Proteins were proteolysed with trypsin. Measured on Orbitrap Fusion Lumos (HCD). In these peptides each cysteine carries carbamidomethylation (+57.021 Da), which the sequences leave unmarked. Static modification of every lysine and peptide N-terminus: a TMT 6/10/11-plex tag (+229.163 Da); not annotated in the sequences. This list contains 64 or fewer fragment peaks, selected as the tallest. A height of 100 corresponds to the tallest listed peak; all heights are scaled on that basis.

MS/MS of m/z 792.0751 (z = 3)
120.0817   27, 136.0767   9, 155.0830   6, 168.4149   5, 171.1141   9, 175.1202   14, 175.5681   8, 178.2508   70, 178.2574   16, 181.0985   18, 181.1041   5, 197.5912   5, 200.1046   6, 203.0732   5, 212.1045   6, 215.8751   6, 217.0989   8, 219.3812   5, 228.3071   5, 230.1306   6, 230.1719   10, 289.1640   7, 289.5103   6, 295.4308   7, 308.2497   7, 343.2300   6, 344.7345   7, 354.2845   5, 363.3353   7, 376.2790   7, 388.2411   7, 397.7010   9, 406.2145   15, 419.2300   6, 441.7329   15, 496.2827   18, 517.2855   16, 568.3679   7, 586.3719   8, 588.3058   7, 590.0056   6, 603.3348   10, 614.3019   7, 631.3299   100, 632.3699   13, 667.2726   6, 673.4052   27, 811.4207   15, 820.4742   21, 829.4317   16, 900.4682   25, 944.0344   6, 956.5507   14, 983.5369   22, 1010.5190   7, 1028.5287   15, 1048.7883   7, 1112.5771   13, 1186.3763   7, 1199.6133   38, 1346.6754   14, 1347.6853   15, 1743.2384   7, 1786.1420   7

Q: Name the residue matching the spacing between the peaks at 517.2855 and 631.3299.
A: The residue matching the gap of 114.0444 is asparagine (N), residue mass 114.0429.

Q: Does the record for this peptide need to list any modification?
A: No, nothing to report.

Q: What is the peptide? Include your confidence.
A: GETNPTAQFSEYFSALLNR
Conf.: 98%
Could also be: none

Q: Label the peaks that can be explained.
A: 175.1202 y1 | 289.1640 y2 | 586.3719 y5 | 673.4052 y6 | 820.4742 y7 | 983.5369 y8 | 1112.5771 y9 | 1199.6133 y10 | 1346.6754 y11 | 517.2855 b3 | 631.3299 b4 | 829.4317 b6 | 900.4682 b7 | 1028.5287 b8 | 614.3019 b4-NH3 | 811.4207 b6-H2O | 1010.5190 b8-H2O | 388.2411 a2 | 603.3348 a4 | 200.1046 int(AQ) | 212.1045 int(NP) | 419.2300 int(FSAL) | 120.0817 imm. F | 136.0767 imm. Y | 230.1719 cleaved tag | 1347.6853 y11 M+1

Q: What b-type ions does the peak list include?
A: b3, b4, b6, b7 and b8.

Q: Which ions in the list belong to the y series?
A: y1, y2, y5, y6, y7, y8, y9, y10 and y11.

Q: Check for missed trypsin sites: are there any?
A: Missed sites: 0.

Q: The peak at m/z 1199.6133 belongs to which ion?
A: The peak at m/z 1199.6133 comes from y10, that is, the last 10 residues (SEYFSALLNR), charge 1+.